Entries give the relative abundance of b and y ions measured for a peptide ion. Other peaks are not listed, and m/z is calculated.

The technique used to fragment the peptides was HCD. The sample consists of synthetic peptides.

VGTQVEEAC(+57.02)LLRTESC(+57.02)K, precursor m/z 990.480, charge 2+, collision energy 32
- 1237.603(100) "y10"
- 1495.688(92) "y12"
- 1166.566(82) "y9"
- 386.203(74) "b4"
- 394.175(73) "y3"
- 940.946(69) "y16++"
- 1366.645(69) "y11"
- 780.367(64) "y6"
- 307.143(59) "y2"
- 861.911(58) "y14++"
- 912.435(58) "y15++"
- 893.451(55) "y7"
- 485.272(40) "b5"
- 624.266(39) "y5"
- 1006.535(32) "y8"
- 1594.756(19) "y13"
- 1356.694(16) "b12"
- 797.882(15) "y13++"
- 523.218(13) "y4"
- 614.314(11) "b6"
- 743.357(11) "b7"
- 147.113(10) "y1"

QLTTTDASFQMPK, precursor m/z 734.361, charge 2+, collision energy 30
- 244.166(100) "y2"
- 1226.572(73) "y11"
- 923.429(65) "y8"
- 1024.477(46) "y9"
- 147.113(41) "y1"
- 242.150(40) "b2"
- 808.402(39) "y7"
- 737.365(38) "y6"
- 1125.525(38) "y10"
- 375.206(24) "y3"
- 343.198(11) "b3"
- 503.265(8) "y4"
- 650.333(8) "y5"

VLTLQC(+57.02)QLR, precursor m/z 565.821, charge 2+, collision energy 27
- 918.483(100) "y7"
- 704.351(51) "y5"
- 576.292(38) "y4"
- 213.160(37) "b2"
- 817.435(32) "y6"
- 459.745(25) "y7++"
- 314.207(19) "b3"
- 516.287(14) "y8++"
- 175.119(9) "y1"
- 416.262(8) "y3"
- 352.679(7) "y5++"
- 409.221(7) "y6++"
- 288.203(6) "y2"
- 1031.567(6) "y8"
- 555.350(2) "b5"
- 715.381(1) "b6"

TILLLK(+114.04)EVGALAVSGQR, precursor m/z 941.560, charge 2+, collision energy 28
- 858.479(100) "y9"
- 1086.590(81) "y11"
- 1328.728(60) "y12"
- 957.548(50) "y10"
- 447.231(38) "y4"
- 328.223(34) "b3"
- 617.337(33) "y6"
- 441.307(32) "b4"
- 1441.812(31) "y13"
- 834.494(30) "y15++"
- 777.952(29) "y14++"
- 1024.640(28) "b8"
- 801.458(27) "y8"
- 730.421(26) "y7"
- 546.299(17) "y5"
- 721.410(17) "y13++"
- 796.529(17) "b6"
- 215.139(15) "b2"
- 925.572(15) "b7"
- 360.199(14) "y3"
- 554.391(14) "b5"
- 664.868(12) "y12++"
- 1435.888(12) "b13"
- 1265.783(11) "b11"
- 1152.699(10) "b10"
- 1081.662(8) "b9"
- 1554.896(8) "y14"
- 1336.820(7) "b12"
- 175.119(6) "y1"
- 1522.920(3) "b14"

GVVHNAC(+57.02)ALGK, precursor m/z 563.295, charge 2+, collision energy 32
- 435.716(100) "y8++"
- 733.366(70) "y7"
- 204.134(63) "y2"
- 870.425(61) "y8"
- 147.113(47) "y1"
- 157.097(37) "b2"
- 809.372(30) "b8"
- 485.250(29) "y9++"
- 619.323(29) "y6"
- 393.224(19) "b4"
- 317.218(17) "y3"
- 548.286(14) "y5"
- 738.335(14) "b7"
- 969.493(14) "y9"
- 922.456(13) "b9"
- 578.305(12) "b6"
- 388.255(8) "y4"
- 979.478(8) "b10"